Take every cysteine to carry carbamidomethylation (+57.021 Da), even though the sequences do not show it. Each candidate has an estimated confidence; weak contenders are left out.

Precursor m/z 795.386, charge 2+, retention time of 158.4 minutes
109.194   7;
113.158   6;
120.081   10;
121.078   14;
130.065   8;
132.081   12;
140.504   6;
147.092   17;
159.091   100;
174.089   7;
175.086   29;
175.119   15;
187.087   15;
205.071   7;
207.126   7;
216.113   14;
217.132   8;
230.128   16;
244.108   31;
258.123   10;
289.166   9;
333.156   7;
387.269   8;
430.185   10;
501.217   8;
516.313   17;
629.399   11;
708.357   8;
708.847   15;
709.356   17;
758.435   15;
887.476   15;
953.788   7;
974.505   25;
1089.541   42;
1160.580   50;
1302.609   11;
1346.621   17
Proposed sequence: GWWADSEEIEVIR
Estimated confidence: 0.99
Calculated mass: 1588.7522 Da; Backbone bonds with an ion: 10 of 12; Measured neutral mass: 1588.757 Da
Fragment annotation:
109.194   7 = unassigned;
113.158   6 = unassigned;
120.081   10 = unassigned;
121.078   14 = unassigned;
130.065   8 = unassigned;
132.081   12 = unassigned;
140.504   6 = unassigned;
147.092   17 = unassigned;
159.091   100 = Imm-W;
174.089   7 = unassigned;
175.086   29 = unassigned;
175.119   15 = y1;
187.087   15 = unassigned;
205.071   7 = unassigned;
207.126   7 = unassigned;
216.113   14 = a2;
217.132   8 = unassigned;
230.128   16 = int. WA-CO;
244.108   31 = b2;
258.123   10 = int. WA;
289.166   9 = unassigned;
333.156   7 = unassigned;
387.269   8 = y3;
430.185   10 = b3;
501.217   8 = b4;
516.313   17 = y4;
629.399   11 = y5;
708.357   8 = unassigned;
708.847   15 = unassigned;
709.356   17 = unassigned;
758.435   15 = y6;
887.476   15 = y7;
953.788   7 = unassigned;
974.505   25 = y8;
1089.541   42 = y9;
1160.580   50 = y10;
1302.609   11 = unassigned;
1346.621   17 = unassigned

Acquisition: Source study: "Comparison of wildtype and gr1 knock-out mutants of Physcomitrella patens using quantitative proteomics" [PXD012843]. The sample was prepared from Physcomitrium patens. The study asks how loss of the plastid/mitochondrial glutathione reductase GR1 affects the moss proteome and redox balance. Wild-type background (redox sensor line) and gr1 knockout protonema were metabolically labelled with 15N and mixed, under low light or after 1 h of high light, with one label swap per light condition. The sample: material: protonema; treatment: low light; mixed genotypes: wild type background (plastid roGFP2 sensor line) and gr1 knockout. The digesting enzyme was trypsin. Spectra were acquired by HCD fragmentation; the instrument was Q Exactive.